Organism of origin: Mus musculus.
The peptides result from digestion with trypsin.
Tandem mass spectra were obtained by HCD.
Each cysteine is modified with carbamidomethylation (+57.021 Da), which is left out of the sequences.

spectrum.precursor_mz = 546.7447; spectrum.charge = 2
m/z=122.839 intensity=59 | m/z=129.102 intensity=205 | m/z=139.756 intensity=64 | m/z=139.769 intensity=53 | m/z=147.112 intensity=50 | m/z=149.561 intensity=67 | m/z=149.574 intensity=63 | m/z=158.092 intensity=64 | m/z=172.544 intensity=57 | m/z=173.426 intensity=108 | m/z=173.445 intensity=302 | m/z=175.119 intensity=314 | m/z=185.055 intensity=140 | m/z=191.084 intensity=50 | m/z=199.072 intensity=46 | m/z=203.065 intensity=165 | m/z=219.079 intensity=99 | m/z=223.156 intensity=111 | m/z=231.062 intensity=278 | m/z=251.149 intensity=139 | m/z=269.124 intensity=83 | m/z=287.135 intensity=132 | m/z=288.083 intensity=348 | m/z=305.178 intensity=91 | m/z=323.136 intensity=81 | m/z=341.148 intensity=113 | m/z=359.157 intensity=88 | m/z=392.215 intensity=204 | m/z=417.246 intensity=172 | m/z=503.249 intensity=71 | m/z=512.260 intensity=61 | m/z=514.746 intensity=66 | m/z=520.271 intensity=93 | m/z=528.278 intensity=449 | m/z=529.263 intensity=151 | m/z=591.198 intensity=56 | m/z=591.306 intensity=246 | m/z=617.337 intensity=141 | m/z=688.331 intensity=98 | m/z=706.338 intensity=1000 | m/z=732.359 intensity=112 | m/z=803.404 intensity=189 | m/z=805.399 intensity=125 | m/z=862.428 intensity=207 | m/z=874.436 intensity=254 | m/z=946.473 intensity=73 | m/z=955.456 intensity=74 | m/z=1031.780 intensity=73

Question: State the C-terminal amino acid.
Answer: Lysine (K).

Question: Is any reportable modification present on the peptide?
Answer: No, nothing to report.

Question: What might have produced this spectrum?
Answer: DDGVDAQSGTK
Match confidence: 0.99

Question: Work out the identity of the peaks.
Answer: y(1) 147.112, y(3) 305.178, y(4) 392.215, y(5) 520.271, y(6) 591.306, y(7) 706.338, y(8) 805.399, y(9) 862.428, b(2) 231.062, b(3) 288.083, y(1)-H2O 129.102, y(5)-NH3 503.249, y(7)-H2O 688.331, a(2) 203.065, int AQS-H2O 269.124, int AQS 287.135

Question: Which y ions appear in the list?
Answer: y1, y3, y4, y5, y6, y7, y8 and y9.

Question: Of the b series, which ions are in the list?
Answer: b2 and b3.

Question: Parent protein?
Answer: E3 ubiquitin-protein ligase HERC2 (Herc2, Q4U2R1), residues 63 to 73.

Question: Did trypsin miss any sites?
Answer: No missed cleavages.